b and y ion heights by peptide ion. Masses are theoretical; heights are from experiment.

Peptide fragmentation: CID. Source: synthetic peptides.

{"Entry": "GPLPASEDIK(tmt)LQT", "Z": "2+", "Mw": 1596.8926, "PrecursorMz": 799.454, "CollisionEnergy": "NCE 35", "msms": [[665.874,999,"y10 2+"],[739.924,679,"b12 2+"],[767.357,360,"b8"],[722.416,200,"y11 2+"],[718.466,190,"y4"],[675.895,180,"b11 2+"],[1330.742,120,"y10"],[619.353,100,"b10 2+"],[946.577,100,"y6"],[831.550,90,"y5"],[1075.620,90,"y7"],[1162.652,90,"y8"],[1350.783,80,"b11"],[652.330,70,"b7"],[880.441,70,"b9"],[1237.699,70,"b10"],[248.124,30,"y2"],[361.208,30,"y3"],[436.255,30,"b5"],[581.829,30,"y8 2+"],[1443.826,30,"y11"],[523.287,20,"b6"],[617.348,20,"y9 2+"],[770.943,20,"y12 2+"],[1233.689,20,"y9"],[268.166,10,"b3"]]}

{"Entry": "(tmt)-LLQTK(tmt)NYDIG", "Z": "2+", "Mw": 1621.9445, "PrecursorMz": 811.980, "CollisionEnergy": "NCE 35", "msms": [[717.922,999,"b8 2+"],[774.464,130,"b9 2+"],[660.408,80,"b7 2+"],[578.876,60,"b6 2+"],[1280.705,50,"y9"],[343.254,30,"b1"],[456.338,30,"b2"],[584.397,30,"b3"],[1039.562,30,"y7"],[1167.621,30,"y8"],[521.855,20,"b5 2+"],[685.445,10,"b4"],[938.514,10,"y6"]]}

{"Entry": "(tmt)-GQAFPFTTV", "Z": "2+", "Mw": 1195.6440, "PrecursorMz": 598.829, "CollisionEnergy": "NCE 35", "msms": [[633.356,999,"b4"],[564.303,856,"y5"],[978.525,232,"b7"],[877.477,178,"b6"],[486.287,107,"b3"],[219.134,71,"y2"],[320.182,71,"y3"],[711.371,71,"y6"],[415.250,18,"b2"],[467.250,18,"y4"]]}

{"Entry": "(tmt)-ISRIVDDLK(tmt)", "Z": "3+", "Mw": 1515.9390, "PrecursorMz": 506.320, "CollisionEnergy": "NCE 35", "msms": [[457.287,999,"b6 2+"],[514.801,599,"b7 2+"],[489.360,549,"y2"],[604.387,390,"y3"],[376.276,150,"y1"],[719.414,100,"y4"],[466.287,80,"y6 2+"],[293.697,60,"b3 2+"],[343.254,60,"b1"],[399.774,50,"b5 2+"],[571.343,50,"b8 2+"],[587.853,50,"y8 2+"],[350.239,40,"b4 2+"],[586.387,30,"b3"],[409.745,20,"y5 2+"],[430.286,20,"b2"],[818.482,20,"y5"],[931.566,20,"y6"],[544.337,10,"y7 2+"],[913.567,10,"b6"],[1028.594,10,"b7"]]}

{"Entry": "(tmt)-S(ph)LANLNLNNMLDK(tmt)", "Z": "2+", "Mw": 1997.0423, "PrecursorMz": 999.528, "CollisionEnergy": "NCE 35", "msms": [[376.276,999,"y1"],[1190.640,639,"y8"],[963.513,599,"y6"],[1076.597,430,"y7"],[1622.781,350,"b12"],[1303.724,330,"y9"],[849.470,320,"y5"],[1417.767,310,"y10"],[735.427,290,"y4"],[922.460,280,"b6"],[808.417,240,"b5"],[1488.804,230,"y11"],[695.333,220,"b4"],[1601.888,200,"y12"],[491.303,190,"y2"],[604.387,180,"y3"],[1507.754,180,"b11"],[581.290,170,"b3"],[1149.587,120,"b8"],[1035.544,110,"b7"],[397.169,100,"b1"],[1394.670,70,"b10"],[1263.630,60,"b9"],[510.253,30,"b2"],[709.387,30,"y10 2+"],[482.260,20,"y6 2+"],[595.824,20,"y8 2+"],[652.366,20,"y9 2+"],[538.802,10,"y7 2+"]]}

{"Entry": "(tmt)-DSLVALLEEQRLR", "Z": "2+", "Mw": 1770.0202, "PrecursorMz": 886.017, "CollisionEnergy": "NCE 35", "msms": [[713.922,999,"y12 2+"],[798.962,110,"b12 2+"],[1070.630,110,"b8"],[572.363,100,"y4"],[1199.672,100,"b9"],[644.382,90,"b4"],[828.503,90,"b6"],[701.405,80,"y5"],[545.313,70,"b3"],[715.419,70,"b5"],[941.587,60,"b7"],[345.197,40,"b1"],[742.420,40,"b11 2+"],[1127.653,40,"y9"],[1596.916,40,"b12"],[670.406,30,"y11 2+"],[830.448,30,"y6"],[943.532,30,"y7"],[1056.616,30,"y8"],[1426.838,30,"y12"],[432.229,20,"b2"],[1226.722,20,"y10"],[1483.832,20,"b11"],[288.203,10,"y2"],[564.330,10,"y9 2+"],[1339.806,10,"y11"]]}

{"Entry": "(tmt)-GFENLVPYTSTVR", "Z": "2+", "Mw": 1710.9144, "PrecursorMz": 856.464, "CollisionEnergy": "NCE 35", "msms": [[823.431,999,"y7"],[889.498,939,"b6"],[790.430,490,"b5"],[1149.626,310,"y10"],[563.315,240,"y5"],[677.346,210,"b4"],[922.499,200,"y8"],[1035.583,100,"y9"],[1278.669,90,"y11"],[1537.810,90,"b12"],[434.260,70,"b2"],[1425.737,40,"y12"],[287.192,30,"b1"],[462.267,30,"y4"],[1250.662,30,"b9"],[1438.742,30,"b11"],[726.378,20,"y6"],[1337.694,10,"b10"]]}

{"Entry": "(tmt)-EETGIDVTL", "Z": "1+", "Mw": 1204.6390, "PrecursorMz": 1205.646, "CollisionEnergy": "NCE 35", "msms": [[874.436,999,"b6"],[973.504,420,"b7"],[1074.552,270,"b8"],[759.409,160,"b5"],[646.325,110,"b4"],[488.255,60,"b2"],[589.303,50,"b3"],[359.213,20,"b1"]]}

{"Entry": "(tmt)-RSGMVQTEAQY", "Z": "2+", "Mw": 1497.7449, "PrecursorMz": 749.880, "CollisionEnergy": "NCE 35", "msms": [[659.343,999,"b10 2+"],[888.492,70,"b6"],[473.303,50,"b2"],[495.274,50,"b7 2+"],[760.434,50,"b5"],[1118.583,50,"b8"],[1189.620,50,"b9"],[386.271,30,"b1"],[310.140,20,"y2"],[381.177,20,"y3"],[530.325,20,"b3"],[989.540,20,"b7"],[559.795,10,"b8 2+"]]}

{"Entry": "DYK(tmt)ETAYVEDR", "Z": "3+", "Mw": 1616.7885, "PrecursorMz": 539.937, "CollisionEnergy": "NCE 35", "msms": [[518.257,999,"y4"],[681.320,500,"y5"],[469.245,370,"b6 2+"],[752.357,310,"y6"],[433.727,270,"b5 2+"],[419.188,190,"y3"],[550.777,170,"b7 2+"],[600.311,170,"b8 2+"],[376.682,110,"y6 2+"],[383.203,100,"b4 2+"],[636.355,100,"b3"],[491.727,80,"y8 2+"],[670.356,80,"y9 2+"],[853.405,80,"y7"],[427.206,70,"y7 2+"],[722.346,60,"b10 2+"],[765.398,50,"b4"],[341.164,40,"y5 2+"],[175.119,30,"y1"],[279.098,30,"b2"],[290.146,30,"y2"],[318.681,30,"b3 2+"],[664.832,30,"b9 2+"],[866.446,20,"b5"],[937.483,20,"b6"],[982.448,20,"y8"]]}

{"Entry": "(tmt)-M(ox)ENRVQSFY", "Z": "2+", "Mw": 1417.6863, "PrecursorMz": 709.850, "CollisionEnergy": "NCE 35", "msms": [[619.313,999,"b8 2+"],[913.453,937,"y7"],[620.291,861,"b3"],[506.248,425,"b2"],[545.779,362,"b7 2+"],[502.263,350,"b6 2+"],[1042.495,250,"y8"],[329.150,150,"y2"],[388.700,137,"b4 2+"],[643.309,112,"y5"],[776.392,100,"b4"],[544.240,87,"y4"],[799.410,87,"y6"],[1003.519,87,"b6"],[377.206,75,"b1"],[416.182,75,"y3"],[875.461,75,"b5"],[438.234,62,"b5 2+"],[400.208,50,"y6 2+"],[457.230,50,"y7 2+"],[1090.551,37,"b7"],[521.751,25,"y8 2+"]]}

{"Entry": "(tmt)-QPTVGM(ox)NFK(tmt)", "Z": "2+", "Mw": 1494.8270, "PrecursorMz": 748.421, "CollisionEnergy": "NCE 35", "msms": [[358.229,999,"b1"],[1138.613,879,"y8"],[569.810,280,"y8 2+"],[376.276,220,"y1"],[841.444,220,"y5"],[655.398,210,"b4"],[637.387,130,"y3"],[556.329,110,"b3"],[523.344,100,"y2"],[1120.566,90,"b8"],[712.419,70,"b5"],[940.512,60,"y6"],[973.497,60,"b7"],[859.455,40,"b6"],[784.422,30,"y4"],[455.282,20,"b2"],[1041.560,20,"y7"]]}

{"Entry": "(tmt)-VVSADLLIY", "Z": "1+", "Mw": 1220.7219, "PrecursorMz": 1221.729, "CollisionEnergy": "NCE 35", "msms": [[927.571,999,"b7"],[1040.655,714,"b8"],[701.403,628,"b5"],[814.487,571,"b6"],[428.307,86,"b2"],[586.376,86,"b4"],[515.339,57,"b3"]]}